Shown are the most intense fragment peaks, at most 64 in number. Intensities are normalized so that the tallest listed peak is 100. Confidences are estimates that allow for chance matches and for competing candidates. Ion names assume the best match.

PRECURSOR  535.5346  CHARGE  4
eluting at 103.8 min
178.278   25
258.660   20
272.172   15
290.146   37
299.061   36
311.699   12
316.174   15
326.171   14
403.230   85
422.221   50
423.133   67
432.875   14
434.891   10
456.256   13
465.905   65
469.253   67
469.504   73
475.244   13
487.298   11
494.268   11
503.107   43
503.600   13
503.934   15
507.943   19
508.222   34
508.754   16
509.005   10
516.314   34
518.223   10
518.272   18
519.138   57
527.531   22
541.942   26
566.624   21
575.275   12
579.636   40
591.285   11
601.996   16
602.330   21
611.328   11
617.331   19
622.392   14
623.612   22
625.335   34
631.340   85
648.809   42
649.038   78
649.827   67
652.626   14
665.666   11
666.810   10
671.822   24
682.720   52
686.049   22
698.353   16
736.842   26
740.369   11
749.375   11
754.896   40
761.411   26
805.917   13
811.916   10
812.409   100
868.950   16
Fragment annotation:
  290.146 y2 +DR
  403.230 y3 +L
  516.314 y4 +L
  258.660 y4^2
  631.340 y5 +D
  316.174 y5^2
  649.827 b12^2
  698.353 b13^2 +P
  465.905 b13^3
  754.896 b14^2 +I
  503.600 b14^3
  812.409 b15^2 +D
  541.942 b15^3
  868.950 b16^2 +L
  579.636 b16^3
  617.331 b17^3 +L
  326.171 PID internal
  503.934 b14^3+i
Candidates, best first:
1. IRGTSYQ(deam)SPHGIPIDLLDR (confidence 70%)

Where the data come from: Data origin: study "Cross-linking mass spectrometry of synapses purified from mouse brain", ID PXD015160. Sample origin: Mus musculus. Experimental condition: material: hippocampal synaptosomes; treatment: DSSO cross-linking. Cleavage enzyme: trypsin. These are CID spectra acquired on LTQ Orbitrap.